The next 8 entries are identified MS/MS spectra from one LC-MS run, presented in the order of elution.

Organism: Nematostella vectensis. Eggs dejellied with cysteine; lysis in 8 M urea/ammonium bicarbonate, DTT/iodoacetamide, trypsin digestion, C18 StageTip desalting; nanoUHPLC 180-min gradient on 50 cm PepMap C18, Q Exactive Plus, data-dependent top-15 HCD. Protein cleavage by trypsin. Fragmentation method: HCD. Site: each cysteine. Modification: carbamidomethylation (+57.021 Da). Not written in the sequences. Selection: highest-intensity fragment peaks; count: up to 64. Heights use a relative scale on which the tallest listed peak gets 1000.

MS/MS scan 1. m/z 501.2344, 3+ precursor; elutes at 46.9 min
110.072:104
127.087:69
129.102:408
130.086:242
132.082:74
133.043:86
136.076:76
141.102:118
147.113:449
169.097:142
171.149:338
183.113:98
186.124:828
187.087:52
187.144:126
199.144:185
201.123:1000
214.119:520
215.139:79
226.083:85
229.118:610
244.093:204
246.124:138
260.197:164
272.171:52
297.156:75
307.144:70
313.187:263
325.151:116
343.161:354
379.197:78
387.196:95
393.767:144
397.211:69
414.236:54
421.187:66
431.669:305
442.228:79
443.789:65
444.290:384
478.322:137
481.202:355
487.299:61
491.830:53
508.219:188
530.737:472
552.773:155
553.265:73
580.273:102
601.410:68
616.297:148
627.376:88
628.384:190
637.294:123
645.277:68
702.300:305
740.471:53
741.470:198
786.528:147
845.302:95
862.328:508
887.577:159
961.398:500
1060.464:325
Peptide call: VENVVVCGHSNCK
ID confidence: 99%
Elemental formula: C60H100N20O21S2
Monoisotopic mass: 1500.6813 Da
Mass error: +0.0 ppm
Protein: Carbonic anhydrase (NEMVEDRAFT_v1g186479, A7S717)
Protein positions: 94-106
Peaks accounted for:
- immonium H, 110.072
- y1-H2O, 129.102
- y1-NH3, 130.086
- immonium C(cam), 133.043
- y1, 147.113
- int. VV-CO, 171.149
- int. NV-CO, 186.124
- int. VV, 199.144
- a2, 201.123
- int. NV, 214.119
- int. EN-H2O, 226.083
- b2, 229.118
- int. EN, 244.093
- y2, 307.144
- int. NVV, 313.187
- b3-H2O, 325.151
- b3, 343.161
- a4, 414.236
- y3, 421.187
- y7 2+, 431.669
- b4, 442.228
- y8 2+, 481.202
- y4, 508.219
- y9 2+, 530.737
- y10 2+, 580.273
- y11 2+, 637.294
- y5, 645.277
- y6, 702.300
- y7-NH3, 845.302
- y7, 862.328
- y8, 961.398
- y9, 1060.464

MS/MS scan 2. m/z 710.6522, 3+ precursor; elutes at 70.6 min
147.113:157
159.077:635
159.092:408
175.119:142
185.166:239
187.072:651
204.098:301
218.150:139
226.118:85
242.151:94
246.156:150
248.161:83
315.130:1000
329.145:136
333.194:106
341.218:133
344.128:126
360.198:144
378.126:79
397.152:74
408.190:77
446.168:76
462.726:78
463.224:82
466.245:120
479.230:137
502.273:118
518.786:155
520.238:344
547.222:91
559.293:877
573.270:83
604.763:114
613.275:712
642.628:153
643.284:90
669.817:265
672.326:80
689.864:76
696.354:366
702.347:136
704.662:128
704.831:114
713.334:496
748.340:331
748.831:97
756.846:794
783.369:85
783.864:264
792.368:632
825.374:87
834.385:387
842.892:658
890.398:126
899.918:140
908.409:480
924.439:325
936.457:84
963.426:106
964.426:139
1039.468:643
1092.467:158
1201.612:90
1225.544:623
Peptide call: DAQMTASSIWDNNHGAANAR
ID confidence: 99%
Elemental formula: C86H132N30O32S
Monoisotopic mass: 2128.9345 Da
Mass error: +0.1 ppm
Peaks accounted for:
- a2, 159.077
- immonium W, 159.092
- y1, 175.119
- b2, 187.072
- y2, 246.156
- b3, 315.130
- y3, 360.198
- b4, 446.168
- y9 2+, 462.726
- y9 2+ isotope, 463.224
- y5, 502.273
- y10 2+, 520.238
- b5, 547.222
- y6, 559.293
- y11-NH3 2+, 604.763
- y11 2+, 613.275
- y12 2+, 669.817
- y7, 696.354
- y13 2+, 713.334
- y14-NH3 2+, 748.340
- y14 2+, 756.846
- y15-H2O 2+, 783.369
- y15-NH3 2+, 783.864
- y15 2+, 792.368
- y16-NH3 2+, 834.385
- y16 2+, 842.892
- y17 2+, 908.409
- y9, 924.439
- y18-H2O 2+, 963.426
- y10, 1039.468
- y11, 1225.544

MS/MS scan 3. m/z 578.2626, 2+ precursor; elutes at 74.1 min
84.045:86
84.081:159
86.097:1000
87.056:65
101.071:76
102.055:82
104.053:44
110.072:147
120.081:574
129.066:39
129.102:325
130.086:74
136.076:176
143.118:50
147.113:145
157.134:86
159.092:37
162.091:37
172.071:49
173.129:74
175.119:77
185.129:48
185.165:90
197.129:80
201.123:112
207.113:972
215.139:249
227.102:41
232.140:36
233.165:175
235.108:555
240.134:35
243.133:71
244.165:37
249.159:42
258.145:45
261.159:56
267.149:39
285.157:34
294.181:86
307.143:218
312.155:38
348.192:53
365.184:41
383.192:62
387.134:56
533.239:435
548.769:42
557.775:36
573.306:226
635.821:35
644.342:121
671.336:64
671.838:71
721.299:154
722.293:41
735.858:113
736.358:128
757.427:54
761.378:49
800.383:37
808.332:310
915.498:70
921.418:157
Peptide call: SFLSGMPECK
ID confidence: 99%
Elemental formula: C49H78N12O16S2
Monoisotopic mass: 1154.5100 Da
Mass error: +0.5 ppm
Protein: MHD domain-containing protein (NEMVEDRAFT_v1g102934, A7S370)
Protein positions: 202-211
Peaks accounted for:
- immonium E-H2O, 84.045
- immonium K-NH3, 84.081
- immonium L/I, 86.097
- immonium E, 102.055
- immonium M, 104.053
- immonium F, 120.081
- y1-H2O, 129.102
- y1-NH3, 130.086
- y1, 147.113
- int. LS-CO, 173.129
- int. LS, 201.123
- a2, 207.113
- int. PE, 227.102
- int. FL-CO, 233.165
- b2, 235.108
- int. LSG-H2O, 240.134
- int. LSG, 258.145
- int. FL, 261.159
- y2, 307.143
- b3, 348.192
- int. PEC, 387.134
- y4, 533.239
- y6, 721.299
- y7, 808.332
- y8, 921.418

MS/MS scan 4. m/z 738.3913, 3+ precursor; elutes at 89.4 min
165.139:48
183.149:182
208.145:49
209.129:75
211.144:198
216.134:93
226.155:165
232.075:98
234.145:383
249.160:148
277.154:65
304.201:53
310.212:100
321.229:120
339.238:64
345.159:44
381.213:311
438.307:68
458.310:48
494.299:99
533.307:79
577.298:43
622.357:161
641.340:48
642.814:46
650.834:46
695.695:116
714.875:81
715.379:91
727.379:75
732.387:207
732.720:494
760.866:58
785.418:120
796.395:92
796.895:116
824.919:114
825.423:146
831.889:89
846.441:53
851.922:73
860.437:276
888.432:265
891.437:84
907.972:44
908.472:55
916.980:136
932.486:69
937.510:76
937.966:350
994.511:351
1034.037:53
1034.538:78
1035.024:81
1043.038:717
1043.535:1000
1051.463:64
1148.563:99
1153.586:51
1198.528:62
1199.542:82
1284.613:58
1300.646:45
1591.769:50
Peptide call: KPLVINREDSEFYGALFSK
ID confidence: 99%
Elemental formula: C102H157N25O30
Monoisotopic mass: 2212.1528 Da
Mass error: -0.3 ppm
Protein: Bifunctional lysine-specific demethylase and histidyl-hydroxylase (NEMVEDRAFT_v1g230798, A7SRW5)
Protein positions: 68-86
Peaks accounted for:
- b2-H2O, 208.145
- b2-NH3, 209.129
- b4-NH3 2+, 211.144
- y2-H2O, 216.134
- b2, 226.155
- y2, 234.145
- int. PLV, 310.212
- b3-H2O, 321.229
- b3, 339.238
- y3, 381.213
- b4, 438.307
- y4, 494.299
- b9 2+, 533.307
- y6, 622.357
- b11 2+, 641.340
- y18 3+, 695.695
- b12 2+, 714.875
- b12 2+ isotope, 715.379
- parent-H2O 3+, 732.387
- parent-NH3 3+, 732.720
- y7, 785.418
- b14 2+, 824.919
- b14 2+ isotope, 825.423
- y14 2+, 831.889
- b15-NH3 2+, 851.922
- b15 2+, 860.437
- y15 2+, 888.432
- b16-H2O 2+, 907.972
- b16-NH3 2+, 908.472
- b16 2+, 916.980
- y8, 932.486
- y16 2+, 937.966
- y17 2+, 994.511
- b18 2+, 1034.037
- b18 2+ isotope, 1034.538
- y18 2+, 1043.038
- y18 2+ isotope, 1043.535
- y10, 1148.563

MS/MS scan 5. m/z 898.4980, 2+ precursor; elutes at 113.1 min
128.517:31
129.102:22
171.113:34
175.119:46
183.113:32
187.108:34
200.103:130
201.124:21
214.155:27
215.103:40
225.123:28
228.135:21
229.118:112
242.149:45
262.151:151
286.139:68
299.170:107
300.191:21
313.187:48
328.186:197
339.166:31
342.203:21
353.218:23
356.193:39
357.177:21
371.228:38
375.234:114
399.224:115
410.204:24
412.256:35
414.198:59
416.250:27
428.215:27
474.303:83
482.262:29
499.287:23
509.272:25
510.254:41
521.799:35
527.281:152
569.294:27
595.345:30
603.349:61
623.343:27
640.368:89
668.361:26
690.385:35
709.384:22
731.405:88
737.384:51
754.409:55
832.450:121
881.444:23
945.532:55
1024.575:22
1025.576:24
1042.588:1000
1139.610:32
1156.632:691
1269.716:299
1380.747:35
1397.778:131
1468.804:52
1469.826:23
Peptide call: LDVAQLNPLTQEVISR
ID confidence: 99%
Elemental formula: C78H134N22O26
Monoisotopic mass: 1794.9840 Da
Mass error: -1.4 ppm
Protein: protein-synthesizing GTPase (NEMVEDRAFT_v1g187927, A7SBR9)
Protein positions: 20-35
Peaks accounted for:
- int. VA, 171.113
- y1, 175.119
- int. DV-CO, 187.108
- int. AQ, 200.103
- a2, 201.124
- int. QL-CO, 214.155
- int. DV, 215.103
- int. LN, 228.135
- b2, 229.118
- int. QL, 242.149
- y2, 262.151
- int. DVA, 286.139
- int. VAQ, 299.170
- a3, 300.191
- int. AQL, 313.187
- b3, 328.186
- int. QEV-H2O, 339.166
- int. EVI, 342.203
- int. QLN, 356.193
- int. QEV, 357.177
- a4, 371.228
- y3, 375.234
- b4, 399.224
- int. VAQL, 412.256
- int. DVAQ, 414.198
- y4, 474.303
- a5, 499.287
- b5-H2O, 509.272
- b5-NH3, 510.254
- y9 2+, 521.799
- b5, 527.281
- int. PLTQE, 569.294
- y5, 603.349
- b6-NH3, 623.343
- b6, 640.368
- int. PLTQEV, 668.361
- y12-H2O 2+, 690.385
- y6, 731.405
- b7-NH3, 737.384
- b7, 754.409
- y7, 832.450
- y8, 945.532
- y9-H2O, 1024.575
- y9-H2O isotope, 1025.576
- y9, 1042.588
- y10-NH3, 1139.610
- y10, 1156.632
- y11, 1269.716
- y12-NH3, 1380.747
- y12, 1397.778
- y13, 1468.804

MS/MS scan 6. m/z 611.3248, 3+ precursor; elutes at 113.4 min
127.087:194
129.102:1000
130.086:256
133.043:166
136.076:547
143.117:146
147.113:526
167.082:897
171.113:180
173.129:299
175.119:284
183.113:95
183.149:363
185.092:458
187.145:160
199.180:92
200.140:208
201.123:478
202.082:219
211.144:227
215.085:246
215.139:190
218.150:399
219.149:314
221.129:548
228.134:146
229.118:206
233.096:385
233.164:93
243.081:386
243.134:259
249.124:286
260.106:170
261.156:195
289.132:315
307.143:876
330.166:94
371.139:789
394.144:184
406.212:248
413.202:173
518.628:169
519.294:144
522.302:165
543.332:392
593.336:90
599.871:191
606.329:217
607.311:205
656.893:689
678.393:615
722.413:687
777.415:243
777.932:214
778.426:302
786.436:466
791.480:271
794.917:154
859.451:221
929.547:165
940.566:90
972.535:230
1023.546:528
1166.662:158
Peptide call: EMQMNIRPLLSLVCK
ID confidence: 99%
Elemental formula: C78H138N22O22S3
Monoisotopic mass: 1830.9518 Da
Mass error: +0.4 ppm
Protein: 116 kDa U5 small nuclear ribonucleoprotein component (NEMVEDRAFT_v1g189775, A7SGZ8)
Protein positions: 410-424
Peaks accounted for:
- y1-H2O, 129.102
- y1-NH3, 130.086
- immonium C(cam), 133.043
- y1, 147.113
- a2, 233.096
- b2-H2O, 243.081
- y2-H2O, 289.132
- y2, 307.143
- b3-H2O, 371.139
- y3, 406.212
- y4, 519.294
- y9 2+, 543.332
- y10 2+, 599.871
- y5, 606.329
- y11 2+, 656.893
- y12 2+, 722.413
- y13-NH3 2+, 777.932
- y13-NH3 2+ isotope, 778.426
- y13 2+, 786.436
- y8, 929.547

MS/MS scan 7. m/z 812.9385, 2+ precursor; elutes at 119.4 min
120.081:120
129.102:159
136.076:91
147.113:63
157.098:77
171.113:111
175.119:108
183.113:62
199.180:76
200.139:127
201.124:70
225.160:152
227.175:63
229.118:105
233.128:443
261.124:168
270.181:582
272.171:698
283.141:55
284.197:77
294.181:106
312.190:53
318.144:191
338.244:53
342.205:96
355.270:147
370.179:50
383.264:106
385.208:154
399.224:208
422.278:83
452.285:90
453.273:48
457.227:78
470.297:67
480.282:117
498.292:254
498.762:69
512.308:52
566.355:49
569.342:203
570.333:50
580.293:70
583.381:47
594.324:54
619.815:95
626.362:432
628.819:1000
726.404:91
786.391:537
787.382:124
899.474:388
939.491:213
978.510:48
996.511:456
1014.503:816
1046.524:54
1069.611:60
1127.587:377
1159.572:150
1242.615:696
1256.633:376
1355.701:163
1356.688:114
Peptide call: VGLLDIDLCGPSIPR
ID confidence: 99%
Elemental formula: C71H121N19O22S
Monoisotopic mass: 1623.8654 Da
Mass error: -1.8 ppm
Protein: Cytosolic Fe-S cluster assembly factor NUBP2 homolog (v1g229988, A7SE07)
Protein positions: 45-59
Peaks accounted for:
- a2, 129.102
- b2, 157.098
- int. GL, 171.113
- y1, 175.119
- int. SI-H2O, 183.113
- int. LL-CO, 199.180
- int. SI, 201.124
- int. LL, 227.175
- int. LD, 229.118
- b3, 270.181
- y2, 272.171
- int. GLL, 284.197
- a4, 355.270
- b4, 383.264
- int. GLLD, 399.224
- int. LDID, 457.227
- a5, 470.297
- b5-H2O, 480.282
- b5, 498.292
- y5, 569.342
- y6, 626.362
- b7, 726.404
- y7, 786.391
- y8, 899.474
- y9, 1014.503
- y10, 1127.587
- y11, 1242.615
- y12, 1355.701

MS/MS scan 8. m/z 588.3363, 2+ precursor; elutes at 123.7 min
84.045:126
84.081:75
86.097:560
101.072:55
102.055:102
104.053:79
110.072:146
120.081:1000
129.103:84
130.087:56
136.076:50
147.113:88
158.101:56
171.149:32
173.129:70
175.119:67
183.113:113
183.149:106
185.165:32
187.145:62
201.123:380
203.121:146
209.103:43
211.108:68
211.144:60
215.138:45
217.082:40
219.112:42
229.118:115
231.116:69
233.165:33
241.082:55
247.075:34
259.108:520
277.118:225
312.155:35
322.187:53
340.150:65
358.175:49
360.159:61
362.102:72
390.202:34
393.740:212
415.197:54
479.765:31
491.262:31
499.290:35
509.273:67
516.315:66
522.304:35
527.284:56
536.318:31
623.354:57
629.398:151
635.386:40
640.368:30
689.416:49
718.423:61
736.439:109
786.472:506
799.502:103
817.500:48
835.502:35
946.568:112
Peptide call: [+42.0106]-SFLPGTASLIK
ID confidence: 90%
Elemental formula: C55H90N12O16
Monoisotopic mass: 1174.6598 Da
Mass error: -1.5 ppm
Protein: U6 snRNA-associated Sm-like protein LSm1 (LSM1, A7RYM0)
Protein positions: 2-12
Peaks accounted for:
- immonium K-NH3, 84.081
- immonium L/I, 86.097
- a1, 102.055
- immonium F, 120.081
- y1-H2O, 129.103
- y1-NH3, 130.087
- y1, 147.113
- int. SL-CO, 173.129
- int. SL-H2O, 183.113
- int. LP-CO, 183.149
- int. SL, 201.123
- int. LP, 211.144
- b2-H2O, 259.108
- b2, 277.118
- b3, 390.202
- y8 2+, 393.740
- int. PGTASL, 527.284
- y7, 689.416
- y8, 786.472